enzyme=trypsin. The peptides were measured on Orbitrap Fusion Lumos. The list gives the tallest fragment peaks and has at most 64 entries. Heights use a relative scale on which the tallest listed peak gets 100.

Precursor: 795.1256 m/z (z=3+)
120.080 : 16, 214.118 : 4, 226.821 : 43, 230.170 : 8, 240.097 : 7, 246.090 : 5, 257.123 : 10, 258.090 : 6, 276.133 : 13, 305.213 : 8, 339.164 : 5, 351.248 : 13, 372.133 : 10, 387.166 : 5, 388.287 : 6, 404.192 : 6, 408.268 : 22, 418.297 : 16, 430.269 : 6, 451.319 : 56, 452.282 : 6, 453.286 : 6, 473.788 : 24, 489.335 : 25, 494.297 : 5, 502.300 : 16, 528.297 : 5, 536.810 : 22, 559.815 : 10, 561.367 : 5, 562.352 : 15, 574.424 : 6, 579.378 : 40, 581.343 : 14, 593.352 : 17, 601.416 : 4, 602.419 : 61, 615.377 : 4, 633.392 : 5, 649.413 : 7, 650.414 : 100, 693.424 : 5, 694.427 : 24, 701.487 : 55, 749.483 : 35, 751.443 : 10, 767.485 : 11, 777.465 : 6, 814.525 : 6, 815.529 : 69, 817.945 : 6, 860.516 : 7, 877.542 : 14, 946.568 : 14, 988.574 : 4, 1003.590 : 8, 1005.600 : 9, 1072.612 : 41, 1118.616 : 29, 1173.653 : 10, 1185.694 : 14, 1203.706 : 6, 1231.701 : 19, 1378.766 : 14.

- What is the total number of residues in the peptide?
  Peptide length = 16 residues.

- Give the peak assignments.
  [(120.080, "imm. F"), (214.118, "internal-VN"), (246.090, "internal-NM"), (257.123, "internal-QQ"), (276.133, "internal-FQ"), (305.213, "whole tag"), (404.192, "internal-FQQ"), (418.297, "b1"), (451.319, "y1"), (489.335, "b2"), (561.367, "y2-H2O"), (562.352, "y2-NH3"), (574.424, "a3"), (579.378, "y2"), (602.419, "b3"), (650.414, "y3"), (701.487, "b4"), (749.483, "y4"), (815.529, "b5"), (860.516, "y5-NH3"), (877.542, "y5"), (946.568, "b6"), (988.574, "y6-NH3"), (1003.590, "b7"), (1005.600, "y6"), (1118.616, "b8"), (1203.706, "a9"), (1231.701, "b9"), (1378.766, "b10")]

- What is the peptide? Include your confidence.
  1. [TMTpro]-IAIVNMGS[Formyl]LFQQVAQK[TMTpro] 0.90

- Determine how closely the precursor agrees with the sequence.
  The calculated m/z comes out at 795.1270, for an error of -1.7 ppm.

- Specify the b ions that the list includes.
  b1, b2, b3, b4, b5, b6, b7, b8, b9 and b10.

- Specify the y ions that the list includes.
  y1, y2, y3, y4, y5 and y6.